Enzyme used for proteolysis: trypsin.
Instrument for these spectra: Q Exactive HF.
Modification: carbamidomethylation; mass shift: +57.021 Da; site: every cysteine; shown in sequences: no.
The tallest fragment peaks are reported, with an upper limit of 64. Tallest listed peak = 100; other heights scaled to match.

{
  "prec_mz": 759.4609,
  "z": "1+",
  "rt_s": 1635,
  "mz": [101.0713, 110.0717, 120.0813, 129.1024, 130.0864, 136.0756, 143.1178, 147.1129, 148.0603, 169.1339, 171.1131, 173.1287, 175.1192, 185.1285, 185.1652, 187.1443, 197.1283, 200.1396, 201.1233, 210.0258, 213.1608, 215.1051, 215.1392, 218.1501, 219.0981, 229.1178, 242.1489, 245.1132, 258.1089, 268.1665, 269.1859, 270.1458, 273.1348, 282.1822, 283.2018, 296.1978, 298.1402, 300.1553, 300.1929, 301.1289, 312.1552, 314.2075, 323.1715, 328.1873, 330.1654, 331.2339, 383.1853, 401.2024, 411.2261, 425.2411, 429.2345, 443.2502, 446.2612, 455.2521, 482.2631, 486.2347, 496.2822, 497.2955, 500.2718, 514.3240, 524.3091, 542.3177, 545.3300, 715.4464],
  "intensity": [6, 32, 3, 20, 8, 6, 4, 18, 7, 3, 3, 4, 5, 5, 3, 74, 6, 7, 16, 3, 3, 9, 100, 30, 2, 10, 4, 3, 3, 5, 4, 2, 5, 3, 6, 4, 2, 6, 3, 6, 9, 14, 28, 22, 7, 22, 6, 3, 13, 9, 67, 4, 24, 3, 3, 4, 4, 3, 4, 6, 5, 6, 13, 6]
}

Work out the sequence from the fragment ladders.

The precursor has m/z 759.4609 and charge 1+, which gives a neutral mass of 758.454 Da.

Starting from water plus a proton (19.018), the y series reads from the C-terminus:
y1 147.1129: +128.0951 = K
y2 218.1501: +71.0372 = A
y3 331.2339: +113.0838 = L/I
y4 446.2612: +115.0273 = D
y5 545.3300: +99.0688 = V
Step from the last y ion to MH+: 214.13 = tentatively L/I + T, order unknown

From a start of one proton (1.007), the b ions read from the N-terminal end:
b2 215.1392: +214.1319 = tentatively L/I + T, order unknown
b3 314.2075: +99.0683 = V
b4 429.2345: +115.0270 = D
b5 542.3177: +113.0832 = L/I
The last b ion falls 199.13 short of MH+ minus water, which corresponds to tentatively A + K, order unknown

What the steps support is [gap 214.1319]VDLAK; they leave the rest open. Leu and Ile weigh the same, so both are written L.

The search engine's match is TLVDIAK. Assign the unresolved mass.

214.1319: TL, 214.132 by calculation
The whole peptide comes to 758.454 Da, against 758.454 measured.

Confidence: 98%
Peak assignments: 147.11 is y1; 218.15 is y2; 331.23 is y3; 446.26 is y4; 545.33 is y5; 215.14 is b2; 314.21 is b3; 429.23 is b4; 542.32 is b5; 129.10 is y1-H2O; 200.14 is y2-H2O; 411.23 is b4-H2O; 524.31 is b5-H2O; 187.14 is a2; 514.32 is a5; 185.13 is IA internal; 185.17 is LV-CO internal; 201.12 is DI-CO internal; 213.16 is LV internal; 229.12 is DI internal; 300.16 is DIA internal; 328.19 is LVD internal